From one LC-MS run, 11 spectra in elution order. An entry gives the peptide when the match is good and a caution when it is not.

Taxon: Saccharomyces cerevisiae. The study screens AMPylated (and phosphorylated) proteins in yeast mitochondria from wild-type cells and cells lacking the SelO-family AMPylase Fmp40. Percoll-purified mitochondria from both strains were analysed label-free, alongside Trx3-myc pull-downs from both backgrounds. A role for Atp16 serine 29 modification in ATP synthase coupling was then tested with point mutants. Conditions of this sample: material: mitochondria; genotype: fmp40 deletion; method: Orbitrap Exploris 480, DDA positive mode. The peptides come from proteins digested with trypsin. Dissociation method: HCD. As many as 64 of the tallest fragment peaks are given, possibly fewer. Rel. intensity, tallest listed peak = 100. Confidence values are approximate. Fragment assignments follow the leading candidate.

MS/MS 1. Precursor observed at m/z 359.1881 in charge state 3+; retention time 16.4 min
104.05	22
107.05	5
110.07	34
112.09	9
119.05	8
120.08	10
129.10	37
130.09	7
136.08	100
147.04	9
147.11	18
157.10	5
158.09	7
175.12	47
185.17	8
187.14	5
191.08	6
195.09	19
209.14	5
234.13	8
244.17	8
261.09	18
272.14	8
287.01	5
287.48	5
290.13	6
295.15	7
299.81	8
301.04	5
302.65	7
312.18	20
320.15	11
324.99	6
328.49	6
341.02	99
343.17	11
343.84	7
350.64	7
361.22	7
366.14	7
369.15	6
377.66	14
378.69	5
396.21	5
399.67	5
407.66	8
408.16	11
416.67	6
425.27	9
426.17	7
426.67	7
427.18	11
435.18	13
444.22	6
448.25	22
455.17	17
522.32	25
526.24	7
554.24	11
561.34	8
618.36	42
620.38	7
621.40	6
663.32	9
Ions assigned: [(175.12, "y1 +R"), (312.18, "y2 +H"), (425.27, "y3 +L"), (522.32, "y4 +P"), (621.40, "y5 +V"), (261.09, "b2 +YN[Ammonia-loss]"), (455.17, "b4 +GH"), (554.24, "b5 +V"), (158.09, "y1-NH3"), (295.15, "y2-NH3"), (427.18, "a4"), (526.24, "a5"), (110.07, "immonium H"), (112.09, "immonium R-NH3"), (136.08, "immonium Y")]
Plausible peptides: {"YN[Ammonia-loss]GHVPLHR": "70%", "something else": "30%"}

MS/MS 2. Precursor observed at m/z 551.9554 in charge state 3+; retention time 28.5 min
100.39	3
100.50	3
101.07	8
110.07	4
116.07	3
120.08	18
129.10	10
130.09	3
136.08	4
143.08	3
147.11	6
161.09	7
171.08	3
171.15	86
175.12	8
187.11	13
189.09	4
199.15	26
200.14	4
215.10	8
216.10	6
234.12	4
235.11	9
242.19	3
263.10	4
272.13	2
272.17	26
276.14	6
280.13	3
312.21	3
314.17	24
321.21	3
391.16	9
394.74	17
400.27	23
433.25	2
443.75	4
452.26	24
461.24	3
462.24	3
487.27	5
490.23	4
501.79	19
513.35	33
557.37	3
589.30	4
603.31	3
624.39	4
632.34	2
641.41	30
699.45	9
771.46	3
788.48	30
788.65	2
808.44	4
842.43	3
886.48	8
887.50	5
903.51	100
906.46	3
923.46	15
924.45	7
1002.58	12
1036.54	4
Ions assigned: [(147.11, "y1 +K"), (808.44, "y7"), (923.46, "y8 +N[Deamidated]"), (1036.54, "y9 +L"), (632.34, "y11^2 +NL"), (189.09, "b2 +TS"), (129.10, "y1-H2O"), (130.09, "y1-NH3"), (171.08, "b2-H2O"), (161.09, "a2"), (120.08, "immonium F")]
Plausible peptides: {"TSTTNLLN[Deamidated]GTFNNKK": "90%"}
Intensity explained: 11%; Bonds covered: 6 of 14; Protein: Small ribosomal subunit protein uS3m (VAR1, P02381); Organism: Saccharomyces cerevisiae; Residues whose order the peaks leave open: T1-S2, N5-L6, G9-K14

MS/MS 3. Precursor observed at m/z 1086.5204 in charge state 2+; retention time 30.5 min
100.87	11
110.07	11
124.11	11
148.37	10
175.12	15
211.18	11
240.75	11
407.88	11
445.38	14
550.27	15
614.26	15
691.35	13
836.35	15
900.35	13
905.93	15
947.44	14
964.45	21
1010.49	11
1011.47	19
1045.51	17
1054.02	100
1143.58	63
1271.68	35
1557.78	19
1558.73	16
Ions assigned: [(175.12, "y1 +R"), (1143.58, "y9"), (1271.68, "y10 +K"), (1557.78, "y13 +GND"), (614.26, "b5"), (900.35, "b8 +GND"), (905.93, "b16^2"), (947.44, "y16-NH3^2"), (964.45, "b9-CH4SO"), (1054.02, "parent-CH4SO^2"), (110.07, "immonium H")]
Plausible peptides: {"LM[Oxidation]THDGNDKPLSENEIWR with an M+1 precursor": "90%"}
Intensity explained: 64%; Bonds covered: 5 of 17; Protein: Carnitine O-acetyltransferase, mitochondrial (CAT2, P32796); Organism: Saccharomyces cerevisiae; Residues whose order the peaks leave open: L1-D5, G6-D8, P10-I16

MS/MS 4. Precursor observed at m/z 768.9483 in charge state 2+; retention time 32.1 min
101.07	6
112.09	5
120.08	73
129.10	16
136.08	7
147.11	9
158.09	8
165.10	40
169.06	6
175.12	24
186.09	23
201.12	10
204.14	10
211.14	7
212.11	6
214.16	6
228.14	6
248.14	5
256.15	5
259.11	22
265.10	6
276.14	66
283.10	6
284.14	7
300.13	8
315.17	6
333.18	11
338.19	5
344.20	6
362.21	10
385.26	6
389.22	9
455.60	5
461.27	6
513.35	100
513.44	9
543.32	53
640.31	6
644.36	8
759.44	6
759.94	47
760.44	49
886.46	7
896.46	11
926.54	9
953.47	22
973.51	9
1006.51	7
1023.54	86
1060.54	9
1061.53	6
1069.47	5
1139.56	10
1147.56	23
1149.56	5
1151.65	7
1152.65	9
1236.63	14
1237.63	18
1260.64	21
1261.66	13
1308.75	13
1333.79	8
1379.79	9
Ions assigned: [(175.12, "y1 +R"), (385.26, "y3 +PI"), (513.35, "y4 +K"), (926.54, "y8"), (1308.75, "y11 +PWV"), (1379.79, "y12 +A"), (228.14, "b2 +RA"), (1023.54, "b9"), (1151.65, "b10 +K"), (158.09, "y1-NH3"), (1006.51, "b9-NH3"), (759.44, "parent-H2O^2"), (759.94, "parent-NH3^2"), (101.07, "immonium Q"), (112.09, "immonium R-NH3"), (760.44, "parent-NH3^2 isotope"), (1152.65, "b10 isotope")]
Plausible peptides: {"RAPWVQLGDKPIR with an M+1 precursor": "99%"}
Intensity explained: 38%; Bonds covered: 6 of 12; Protein: Large ribosomal subunit protein uL22m (MRPL22, P53881); Organism: Saccharomyces cerevisiae; Residues whose order the peaks leave open: P3-V5, Q6-D9, P11-I12

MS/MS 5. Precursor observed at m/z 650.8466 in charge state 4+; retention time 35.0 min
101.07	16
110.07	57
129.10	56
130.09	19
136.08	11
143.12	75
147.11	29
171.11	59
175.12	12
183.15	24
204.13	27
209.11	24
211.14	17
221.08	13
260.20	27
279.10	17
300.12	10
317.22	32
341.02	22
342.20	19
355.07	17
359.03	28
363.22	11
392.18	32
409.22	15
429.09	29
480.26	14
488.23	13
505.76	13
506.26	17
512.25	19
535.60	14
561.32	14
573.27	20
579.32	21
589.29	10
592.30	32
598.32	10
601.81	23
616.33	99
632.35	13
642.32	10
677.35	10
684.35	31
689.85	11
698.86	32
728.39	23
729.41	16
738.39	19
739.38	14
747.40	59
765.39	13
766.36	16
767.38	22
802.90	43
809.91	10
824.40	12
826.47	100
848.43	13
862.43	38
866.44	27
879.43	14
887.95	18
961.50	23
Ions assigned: no ion series assigned
Plausible peptides: none found

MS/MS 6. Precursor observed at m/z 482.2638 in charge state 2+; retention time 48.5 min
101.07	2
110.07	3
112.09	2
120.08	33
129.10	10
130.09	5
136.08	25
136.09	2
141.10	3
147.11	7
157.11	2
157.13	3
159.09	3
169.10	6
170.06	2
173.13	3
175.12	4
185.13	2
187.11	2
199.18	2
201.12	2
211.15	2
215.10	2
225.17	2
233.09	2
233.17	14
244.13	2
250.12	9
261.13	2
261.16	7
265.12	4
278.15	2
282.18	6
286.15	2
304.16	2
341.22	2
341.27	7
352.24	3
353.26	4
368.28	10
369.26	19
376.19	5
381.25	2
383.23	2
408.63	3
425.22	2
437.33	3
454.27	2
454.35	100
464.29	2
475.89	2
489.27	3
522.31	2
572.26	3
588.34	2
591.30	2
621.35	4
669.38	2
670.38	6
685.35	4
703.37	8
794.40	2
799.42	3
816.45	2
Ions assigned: [(147.11, "y1 +K"), (489.27, "y4 +LNN[Deamidated]"), (703.37, "y6 +DV"), (816.45, "y7 +L"), (261.16, "b2 +FL"), (376.19, "b3 +D"), (588.34, "b5 +VL"), (129.10, "y1-H2O"), (130.09, "y1-NH3"), (244.13, "y2-H2O"), (286.15, "y5-NH3^2"), (799.42, "y7-NH3"), (685.35, "b6-NH3"), (233.17, "a2"), (120.08, "immonium F")]
Plausible peptides: {"FLDVLNN[Deamidated]K": "75%", "FLDVLN[Deamidated]NK": "25%"}
Protein: Uncharacterized ABC transporter ATP-binding protein YDR061W (YDR061W, Q12298); Organism: Saccharomyces cerevisiae

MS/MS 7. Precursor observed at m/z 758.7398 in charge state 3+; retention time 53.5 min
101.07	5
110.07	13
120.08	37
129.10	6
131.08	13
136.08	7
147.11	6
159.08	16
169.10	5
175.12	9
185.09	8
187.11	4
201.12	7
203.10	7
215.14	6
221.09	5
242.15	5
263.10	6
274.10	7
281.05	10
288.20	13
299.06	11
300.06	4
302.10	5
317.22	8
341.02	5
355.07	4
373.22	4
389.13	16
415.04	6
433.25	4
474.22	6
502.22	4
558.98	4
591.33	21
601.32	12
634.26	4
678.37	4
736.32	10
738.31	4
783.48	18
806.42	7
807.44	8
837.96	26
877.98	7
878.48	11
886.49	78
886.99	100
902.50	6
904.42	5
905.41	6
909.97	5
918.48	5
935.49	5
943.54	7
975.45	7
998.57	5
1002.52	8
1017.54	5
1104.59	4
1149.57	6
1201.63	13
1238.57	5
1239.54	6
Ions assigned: [(175.12, "y1 +R"), (288.20, "y2 +L"), (837.96, "y14^2"), (886.49, "y15^2 +P"), (159.08, "b2 +SA"), (274.10, "b3 +D"), (389.13, "b4 +D"), (877.98, "y15-NH3^2"), (131.08, "a2"), (302.10, "int(ADD)"), (110.07, "immonium H"), (878.48, "y15-NH3^2 isotope"), (886.99, "y15^2 isotope")]
Plausible peptides: {"SADDLPPSSHIRPWSIPELR with an M+1 precursor": "80%", "something else": "20%"}

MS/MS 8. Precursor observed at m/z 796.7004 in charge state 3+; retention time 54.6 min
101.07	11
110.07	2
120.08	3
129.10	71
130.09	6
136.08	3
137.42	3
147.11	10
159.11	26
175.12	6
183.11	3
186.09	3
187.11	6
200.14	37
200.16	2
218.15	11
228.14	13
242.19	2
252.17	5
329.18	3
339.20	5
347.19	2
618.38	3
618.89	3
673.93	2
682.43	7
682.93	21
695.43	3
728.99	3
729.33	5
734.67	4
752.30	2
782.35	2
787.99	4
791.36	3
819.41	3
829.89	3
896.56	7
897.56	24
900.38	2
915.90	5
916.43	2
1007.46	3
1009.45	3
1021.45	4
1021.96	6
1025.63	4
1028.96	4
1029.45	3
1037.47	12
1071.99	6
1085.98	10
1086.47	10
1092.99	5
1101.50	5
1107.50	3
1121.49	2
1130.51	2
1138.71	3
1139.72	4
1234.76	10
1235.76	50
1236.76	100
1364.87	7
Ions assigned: [(147.11, "y1 +K"), (218.15, "y2 +A"), (347.19, "y3 +E"), (915.90, "y16^2"), (1037.47, "y18^2 +GW"), (1101.50, "y19^2 +Q"), (734.67, "y19^3"), (187.11, "b2 +SV"), (752.30, "b7"), (900.38, "b16^2"), (1021.45, "b18^2 +LE"), (1085.98, "b19^2 +E"), (1121.49, "b20^2 +A"), (129.10, "y1-H2O"), (130.09, "y1-NH3"), (200.14, "y2-H2O"), (329.18, "y3-H2O"), (1028.96, "y18-NH3^2"), (1092.99, "y19-NH3^2"), (159.11, "a2"), (101.07, "immonium Q"), (120.08, "immonium F")]
Plausible peptides: {"SVQGWGDTAQEFGREELEEAK plus a sodium ion in place of a proton (+21.982 Da), site not determined": "40%", "something else": "60%"}

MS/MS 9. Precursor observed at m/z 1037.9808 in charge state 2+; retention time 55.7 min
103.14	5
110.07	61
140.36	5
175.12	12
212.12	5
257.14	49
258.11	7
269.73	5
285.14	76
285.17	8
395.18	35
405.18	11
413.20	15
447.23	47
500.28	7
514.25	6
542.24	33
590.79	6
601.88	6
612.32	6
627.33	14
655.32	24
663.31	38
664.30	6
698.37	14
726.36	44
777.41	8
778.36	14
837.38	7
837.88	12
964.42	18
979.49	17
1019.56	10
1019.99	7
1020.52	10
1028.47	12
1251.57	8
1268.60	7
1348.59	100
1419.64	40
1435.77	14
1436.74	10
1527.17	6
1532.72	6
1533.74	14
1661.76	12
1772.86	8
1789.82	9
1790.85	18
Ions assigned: [(175.12, "y1 +R"), (447.23, "y4 +GSQ"), (663.31, "y6 +TD"), (964.42, "y8 +WD"), (1348.59, "y11 +PTW"), (1419.64, "y12 +A"), (1532.72, "y13 +L"), (1661.76, "y14 +E"), (1789.82, "y15 +Q"), (285.14, "b2 +HF"), (413.20, "b3 +Q"), (542.24, "b4 +E"), (655.32, "b5 +L"), (726.36, "b6 +A"), (395.18, "b3-H2O"), (257.14, "a2"), (514.25, "a4"), (627.33, "a5"), (698.37, "a6"), (1028.47, "parent-H2O^2"), (405.18, "int(FQE)"), (110.07, "immonium H")]
Plausible peptides: {"HFQELAPTWWDTDGSQR with an M+1 precursor": "99%"}
Intensity explained: 74%; Bonds covered: 9 of 16; Protein: Ubiquinone biosynthesis O-methyltransferase, mitochondrial (COQ3, P27680); Organism: Saccharomyces cerevisiae; Residues whose order the peaks leave open: H1-F2, P7-W9, W10-D11, T12-D13, G14-Q16

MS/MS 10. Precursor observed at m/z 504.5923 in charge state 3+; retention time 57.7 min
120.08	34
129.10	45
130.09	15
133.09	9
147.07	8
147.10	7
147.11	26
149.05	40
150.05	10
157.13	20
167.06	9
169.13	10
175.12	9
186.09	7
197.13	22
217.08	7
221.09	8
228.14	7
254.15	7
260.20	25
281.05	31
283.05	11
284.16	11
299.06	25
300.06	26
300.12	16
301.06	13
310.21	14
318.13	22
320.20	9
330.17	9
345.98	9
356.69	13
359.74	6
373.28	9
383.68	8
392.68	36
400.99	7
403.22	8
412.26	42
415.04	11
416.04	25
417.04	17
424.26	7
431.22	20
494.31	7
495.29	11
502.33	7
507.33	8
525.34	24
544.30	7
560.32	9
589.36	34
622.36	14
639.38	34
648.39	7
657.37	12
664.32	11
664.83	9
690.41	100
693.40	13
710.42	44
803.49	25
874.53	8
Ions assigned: [(175.12, "y1 +R"), (560.32, "y5"), (657.37, "y6 +P"), (664.32, "y12^2"), (157.13, "a2"), (120.08, "immonium F")]
Plausible peptides: {"ALFVTVDAPSLGQR with a calcium ion in place of two protons (+37.947 Da) (unlocalised)": "35%", "something else": "65%"}

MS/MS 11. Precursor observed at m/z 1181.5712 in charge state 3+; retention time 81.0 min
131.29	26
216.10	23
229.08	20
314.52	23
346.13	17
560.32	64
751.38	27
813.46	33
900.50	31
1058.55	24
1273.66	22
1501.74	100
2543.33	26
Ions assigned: [(813.46, "y8"), (900.50, "y9 +S"), (1058.55, "y11 +SA"), (1273.66, "y13 +NT"), (1501.74, "y15 +PM"), (751.38, "y15^2"), (346.13, "b3 +SEE"), (216.10, "int(QS)")]
Plausible peptides: {"SEEFLSDM[Oxidation]FGILQSQN[Deamidated]VVPMNTSASPISGGNLR": "30%", "SEEFLSDM[Oxidation]FGILQSQNVVPMNTSASPISGGNLR with an M+1 precursor": "10%", "SEEFLSDM[Oxidation]FGILQ[Deamidated]SQNVVPMNTSASPISGGNLR": "10%", "SEEFLSDM[Oxidation]FGILQSQ[Deamidated]NVVPMNTSASPISGGNLR": "5%", "something else": "45%"}